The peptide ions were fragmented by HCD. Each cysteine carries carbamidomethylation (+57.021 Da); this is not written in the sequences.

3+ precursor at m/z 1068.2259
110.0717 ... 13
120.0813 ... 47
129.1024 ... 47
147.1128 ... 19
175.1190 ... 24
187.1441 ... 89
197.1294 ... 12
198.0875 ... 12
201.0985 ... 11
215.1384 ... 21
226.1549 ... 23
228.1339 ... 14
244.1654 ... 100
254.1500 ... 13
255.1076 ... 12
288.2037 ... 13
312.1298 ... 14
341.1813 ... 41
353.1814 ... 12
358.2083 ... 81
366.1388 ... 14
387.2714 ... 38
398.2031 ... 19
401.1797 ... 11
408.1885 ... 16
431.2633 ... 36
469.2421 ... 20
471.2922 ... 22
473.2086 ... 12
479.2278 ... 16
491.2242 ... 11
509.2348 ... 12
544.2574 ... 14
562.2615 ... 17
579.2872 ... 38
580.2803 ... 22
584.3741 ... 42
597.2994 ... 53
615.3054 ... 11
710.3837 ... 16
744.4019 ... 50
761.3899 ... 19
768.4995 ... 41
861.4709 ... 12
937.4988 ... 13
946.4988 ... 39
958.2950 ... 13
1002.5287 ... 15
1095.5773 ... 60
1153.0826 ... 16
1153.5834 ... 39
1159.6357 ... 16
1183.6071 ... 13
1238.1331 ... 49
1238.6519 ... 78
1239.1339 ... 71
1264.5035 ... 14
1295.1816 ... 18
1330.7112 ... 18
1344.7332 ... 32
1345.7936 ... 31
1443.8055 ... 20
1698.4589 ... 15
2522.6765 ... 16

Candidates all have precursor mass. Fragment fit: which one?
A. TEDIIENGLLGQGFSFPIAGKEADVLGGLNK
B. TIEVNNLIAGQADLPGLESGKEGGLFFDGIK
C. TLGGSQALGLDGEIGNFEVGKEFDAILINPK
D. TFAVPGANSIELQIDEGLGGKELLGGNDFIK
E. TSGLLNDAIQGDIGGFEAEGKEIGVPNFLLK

C fits best. Totals of matched b and y ions: 2 for A, 4 for B, 15 for C, 1 for D and 4 for E.

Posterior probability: 0.99
Fragment assignments:
mz,ion
147.11,y1
244.17,y2
358.21,y3
471.29,y4
584.37,y5
768.50,y7
1159.64,y10
1344.73,y12
1443.81,y13
1002.53,y18++
1095.58,y20++
1153.08,y21++
1238.13,y23++
215.14,b2
615.31,b7
129.10,y1-H2O
226.15,y2-H2O
341.18,y3-NH3
937.50,y17-NH3++
197.13,b2-H2O
254.15,b3-H2O
398.20,b5-H2O
597.30,b7-H2O
710.38,b8-H2O
187.14,a2
228.13,internal IN
120.08,immonium F
1153.58,y21++ isotope